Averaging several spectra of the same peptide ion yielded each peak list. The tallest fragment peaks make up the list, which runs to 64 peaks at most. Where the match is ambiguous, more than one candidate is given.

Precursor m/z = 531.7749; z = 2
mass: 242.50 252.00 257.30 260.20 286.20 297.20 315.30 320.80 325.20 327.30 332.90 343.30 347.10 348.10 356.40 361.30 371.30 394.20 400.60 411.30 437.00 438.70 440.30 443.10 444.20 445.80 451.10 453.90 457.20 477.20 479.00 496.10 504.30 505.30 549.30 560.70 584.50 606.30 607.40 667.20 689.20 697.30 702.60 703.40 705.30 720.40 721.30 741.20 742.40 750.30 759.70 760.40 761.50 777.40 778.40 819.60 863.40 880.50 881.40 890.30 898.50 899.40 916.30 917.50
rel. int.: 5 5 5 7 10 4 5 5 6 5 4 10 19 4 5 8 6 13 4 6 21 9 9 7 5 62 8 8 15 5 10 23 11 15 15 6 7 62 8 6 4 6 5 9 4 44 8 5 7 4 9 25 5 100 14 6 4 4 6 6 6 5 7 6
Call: GDIGNGSTTLK
Certainty: near certain
Also possible: nothing close
Formula: C43H75N13O18 | Monoisotopic mass: 1061.5353 Da | Explained intensity: 55% | Order not shown by the fragments: G1-D2, S7-T8, L10-K11
Assignments:
mz,ion
777.40,y8
445.80,y9²⁺
606.30,y6
720.40,y7
760.40,y8-NH3
457.20,b5
549.30,y5
778.40,y8 13C
286.20,b3
343.30,b4 or y3-H2O
703.40,y7-NH3
361.30,y3
721.30,y7 13C
607.40,y6 13C
260.20,y2
898.50,b10-H2O
325.20,b4-H2O
761.50,y8-NH3 13C

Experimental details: Species of origin: Schizosaccharomyces pombe. For these spectra the fragmentation method was CID. MS2 resolution: low (0.5 m/z tolerance).